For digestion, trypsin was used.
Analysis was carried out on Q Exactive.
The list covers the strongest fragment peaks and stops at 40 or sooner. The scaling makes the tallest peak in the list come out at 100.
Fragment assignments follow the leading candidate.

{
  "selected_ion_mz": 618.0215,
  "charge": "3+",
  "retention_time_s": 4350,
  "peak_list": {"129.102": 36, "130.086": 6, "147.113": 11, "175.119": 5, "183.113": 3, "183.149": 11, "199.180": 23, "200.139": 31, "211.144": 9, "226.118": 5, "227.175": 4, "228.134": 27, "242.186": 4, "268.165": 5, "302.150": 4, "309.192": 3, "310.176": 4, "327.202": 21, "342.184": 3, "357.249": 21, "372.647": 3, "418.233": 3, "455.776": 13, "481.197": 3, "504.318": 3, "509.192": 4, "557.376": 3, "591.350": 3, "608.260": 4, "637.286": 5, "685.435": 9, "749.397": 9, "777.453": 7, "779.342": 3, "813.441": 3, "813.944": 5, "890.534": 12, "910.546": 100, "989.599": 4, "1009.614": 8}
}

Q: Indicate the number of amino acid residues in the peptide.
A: Residues: 16.

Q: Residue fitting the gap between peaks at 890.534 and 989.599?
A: The spacing comes out at 99.065. That corresponds to valine (V), residue mass 99.068.

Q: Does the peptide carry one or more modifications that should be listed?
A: Yes. Reportable: carbamidomethylation on C5.

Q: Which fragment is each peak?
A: 147.113: y1 +K, 357.249: y3 +PI, 504.318: y4 +F, 591.350: y5 +S, 777.453: y7 +SV, 890.534: y8 +L, 989.599: y9 +V, 749.397: y13++, 813.441: y14++ +K, 227.175: b2 +II, 129.102: y1-H2O, 130.086: y1-NH3, 242.186: y2-H2O, 199.180: a2, 509.192: int(PC[+57.0215]NH), 608.260: int(PC[+57.0215]NHV), 813.944: y14++ M+1

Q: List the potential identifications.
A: {"IIKPC[+57.0215]NHVLSVSFPIK": 0.99}

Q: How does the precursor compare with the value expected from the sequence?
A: We calculate m/z 618.0220, so the error is -0.7 ppm.

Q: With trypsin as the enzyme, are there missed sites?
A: The peptide contains none.